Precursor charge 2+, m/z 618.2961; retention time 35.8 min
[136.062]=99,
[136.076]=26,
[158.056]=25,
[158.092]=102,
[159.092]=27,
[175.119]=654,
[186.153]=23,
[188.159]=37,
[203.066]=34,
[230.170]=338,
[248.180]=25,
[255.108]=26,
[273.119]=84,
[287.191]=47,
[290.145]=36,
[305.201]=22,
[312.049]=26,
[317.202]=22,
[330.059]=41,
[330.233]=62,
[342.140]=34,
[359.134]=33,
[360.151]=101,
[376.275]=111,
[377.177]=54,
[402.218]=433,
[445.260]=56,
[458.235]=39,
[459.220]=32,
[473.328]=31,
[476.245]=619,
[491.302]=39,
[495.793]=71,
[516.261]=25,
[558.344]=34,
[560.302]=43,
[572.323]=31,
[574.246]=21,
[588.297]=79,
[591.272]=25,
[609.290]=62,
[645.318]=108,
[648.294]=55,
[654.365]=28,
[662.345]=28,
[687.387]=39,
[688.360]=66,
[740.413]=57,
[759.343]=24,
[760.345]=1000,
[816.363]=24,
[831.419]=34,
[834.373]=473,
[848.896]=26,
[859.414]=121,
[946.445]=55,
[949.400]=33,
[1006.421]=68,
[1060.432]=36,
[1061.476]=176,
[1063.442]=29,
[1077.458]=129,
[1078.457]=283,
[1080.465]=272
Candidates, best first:
1) [TMT6plex]-GDWGDVSDR - 99%
Chemical formula: C49[13C]4H79N14[15N]O19; Precursor error: -0.4 ppm; Intensity explained: 72%; Bond coverage: 8 of 8; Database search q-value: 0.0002; Protein: Putative polypeptide N-acetylgalactosaminyltransferase 9 (Pgant9, Q8MRC9); Protein positions: 482-490; Observed mass: 1234.578 Da
Assignments:
158.092  y1-NH3
159.092  immonium W
175.119  y1
203.066  internal-SD
230.170  whole tag
273.119  y2-NH3
287.191  b1
290.145  y2
359.134  internal-DWG
360.151  y3-NH3
377.177  y3
402.218  b2
458.235  y4-H2O
459.220  y4-NH3
476.245  y4
560.302  a3
574.246  y5-NH3
588.297  b3
591.272  y5
609.290  p-H2O²⁺
645.318  b4
648.294  y6
760.345  b5
816.363  y7-H2O
831.419  a6
834.373  y7
859.414  b6
946.445  b7
949.400  y8
1061.476  b8

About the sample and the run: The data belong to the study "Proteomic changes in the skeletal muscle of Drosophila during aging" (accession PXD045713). Taxonomy: Drosophila melanogaster. Sample conditions: run type: fraction series; strain: w1118; material: thorax (skeletal muscle), male; mixed conditions: age 1 week and 8 weeks; fraction: 1. Peptides were produced with trypsin as the protease. Which instrument and fragmentation? Orbitrap Fusion and HCD.